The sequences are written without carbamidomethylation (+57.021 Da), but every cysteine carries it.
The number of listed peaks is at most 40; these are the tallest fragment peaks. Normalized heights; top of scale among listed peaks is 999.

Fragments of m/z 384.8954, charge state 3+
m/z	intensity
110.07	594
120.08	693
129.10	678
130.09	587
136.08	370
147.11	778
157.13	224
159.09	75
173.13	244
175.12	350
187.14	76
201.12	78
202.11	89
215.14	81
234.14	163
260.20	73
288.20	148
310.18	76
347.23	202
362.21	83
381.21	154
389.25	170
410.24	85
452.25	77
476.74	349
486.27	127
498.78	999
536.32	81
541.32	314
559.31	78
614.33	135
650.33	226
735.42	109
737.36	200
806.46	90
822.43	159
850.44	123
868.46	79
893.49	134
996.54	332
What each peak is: 147.11 is y1 +K, 260.20 is y2 +L, 347.23 is y3 +S, 559.31 is y5 +PD, 541.32 is y10^2+, 806.46 is b8, 893.49 is b9 +S, 129.10 is y1-H2O, 130.09 is y1-NH3, 157.13 is a2
Peptide call: AIT(-18.01)GRIPDSLK (moderate)
Neutral mass: 1151.664 Da

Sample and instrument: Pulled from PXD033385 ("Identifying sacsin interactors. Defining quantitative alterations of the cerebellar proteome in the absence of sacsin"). The study covers Homo sapiens and Mus musculus. Recorded for this sample: strain: C57BL/6; material: cerebellum; genotype: wild type; extract: whole tissue lysate (8 M urea); method: Orbitrap Exploris 480. The protein sample was treated with trypsin for digestion. Fragment ions were generated by HCD.